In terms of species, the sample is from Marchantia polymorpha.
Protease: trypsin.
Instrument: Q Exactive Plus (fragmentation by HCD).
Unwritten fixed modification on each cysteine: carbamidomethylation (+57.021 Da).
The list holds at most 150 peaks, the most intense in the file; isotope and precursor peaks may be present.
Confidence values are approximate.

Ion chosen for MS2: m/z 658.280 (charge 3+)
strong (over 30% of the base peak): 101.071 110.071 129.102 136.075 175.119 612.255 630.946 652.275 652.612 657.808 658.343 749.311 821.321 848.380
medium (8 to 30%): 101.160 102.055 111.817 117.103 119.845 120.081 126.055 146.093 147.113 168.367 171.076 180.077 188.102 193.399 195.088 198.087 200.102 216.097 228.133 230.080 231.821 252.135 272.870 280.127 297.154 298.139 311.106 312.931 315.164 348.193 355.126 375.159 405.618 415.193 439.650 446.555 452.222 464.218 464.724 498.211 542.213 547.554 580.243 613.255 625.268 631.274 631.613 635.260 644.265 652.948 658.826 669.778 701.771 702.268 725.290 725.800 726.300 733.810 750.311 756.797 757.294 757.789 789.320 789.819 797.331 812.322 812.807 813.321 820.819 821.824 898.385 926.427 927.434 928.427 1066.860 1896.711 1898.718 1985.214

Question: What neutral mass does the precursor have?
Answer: Evaluating 3 × (m/z − 1.00728) gives 1971.818 Da.

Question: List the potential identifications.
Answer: QSVQQDEYM[+15.9949]VHCYNR (prob. 99%)

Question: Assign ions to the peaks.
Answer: 175.119 = y1 | 452.222 = y3 | 612.255 = y4 | 749.311 = y5 | 375.159 = y5^2 | 848.380 = y6 | 498.211 = y7^2 | 644.265 = y9^2 | 701.771 = y10^2 | 216.097 = b2 | 315.164 = b3 | 635.260 = y9-18^2 | 669.778 = y10-64^2 | 756.797 = y11-18^2 | 757.294 = y11-17^2 | 820.819 = y12-18^2 | 821.321 = y12-17^2 | 198.087 = b2-18 | 297.154 = b3-18 | 298.139 = b3-17 | 797.331 = b7-18 | 101.071 = a1 | 188.102 = a2 | 652.275 = precursor-18^3 | 228.133 = int(VQ) | 311.106 = int(YM[+15.9949]) | 102.055 = E immonium | 110.071 = H immonium | 136.075 = Y immonium | 613.255 = y4 iso1 | 652.612 = precursor-18^3 iso1 | 652.948 = precursor-18^3 iso2 | 702.268 = y10^2 iso1 | 750.311 = y5 iso1 | 757.789 = y11-17^2 iso1 | 821.824 = y12-17^2 iso1

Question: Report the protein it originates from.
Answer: Longin domain-containing protein (AXG93_1670s1070, A0A176WEI0), residues 60 to 74; number of other genes with the same peptide: 1.